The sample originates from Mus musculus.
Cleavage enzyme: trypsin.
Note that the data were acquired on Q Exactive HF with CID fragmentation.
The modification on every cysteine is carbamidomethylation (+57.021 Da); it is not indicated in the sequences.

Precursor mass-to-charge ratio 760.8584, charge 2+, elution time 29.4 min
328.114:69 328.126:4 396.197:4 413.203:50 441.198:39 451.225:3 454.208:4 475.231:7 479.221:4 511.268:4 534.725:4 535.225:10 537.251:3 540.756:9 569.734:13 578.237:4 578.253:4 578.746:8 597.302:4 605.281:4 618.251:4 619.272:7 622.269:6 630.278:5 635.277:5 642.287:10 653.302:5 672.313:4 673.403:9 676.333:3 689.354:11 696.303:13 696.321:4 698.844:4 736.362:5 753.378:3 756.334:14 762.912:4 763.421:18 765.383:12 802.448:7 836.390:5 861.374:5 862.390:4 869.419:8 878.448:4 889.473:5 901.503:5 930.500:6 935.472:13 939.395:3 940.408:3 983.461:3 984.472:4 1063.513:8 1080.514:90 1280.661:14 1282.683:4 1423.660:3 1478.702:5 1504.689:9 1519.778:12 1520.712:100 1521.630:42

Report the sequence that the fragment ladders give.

For precursor m/z 760.8584 and charge 2+: neutral mass 1519.702 Da.

The y-ion series, read from the C-terminus, with a start of 19.018 (water plus a proton):
y(n) 454.208: +435.190 = a gap, not read here
y(n) 642.287: +188.079 = possibly G + M, or S + T (order not shown)
y(n) 756.334: +114.047 = N
y(n) 869.419: +113.085 = L/I
y(n) 983.461: +114.042 = N
y(n) 1080.514: +97.053 = P
y(n) 1423.660: +343.146 = a gap, not read here
Mass difference, last y ion to MH+: 97.05 = P

The b ladder begins at 1.007 (a proton) and is read from the N-terminus:
b(n) 328.114: +327.107 = a gap, not read here
b(n) 441.198: +113.084 = L/I
b(n) 765.383: +324.185 = a gap, not read here

From b 328.114, y 1423.660 and the neutral mass: 230.06 = possibly D + D

Combined: P[230.06]LPNLN[188.079][435.190]. These steps give only the mass of each gap. Any L could be I.

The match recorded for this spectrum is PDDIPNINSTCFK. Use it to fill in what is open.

Gap 230.06 -> DD (230.054)
Gap 188.079 -> ST (188.080)
Gap 435.190 -> C(+57.02)FK (435.194)
Its calculated mass is 1519.698 Da, and the precursor gives 1519.702.

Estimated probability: 99%
Interpreted peaks: 328.114 is b3 | 413.203 is a4 | 441.198 is b4 | 454.208 is y3 | 537.251 is y4-H2O | 540.756 is y9^2+ | 597.302 is y10^2+ | 642.287 is y5 | 756.334 is y6 | 765.383 is b7 | 862.390 is b8-NH3 | 869.419 is y7 | 983.461 is y8 | 984.472 is y8 iso1 | 1080.514 is y9 | 1423.660 is y12 | 1520.712 is p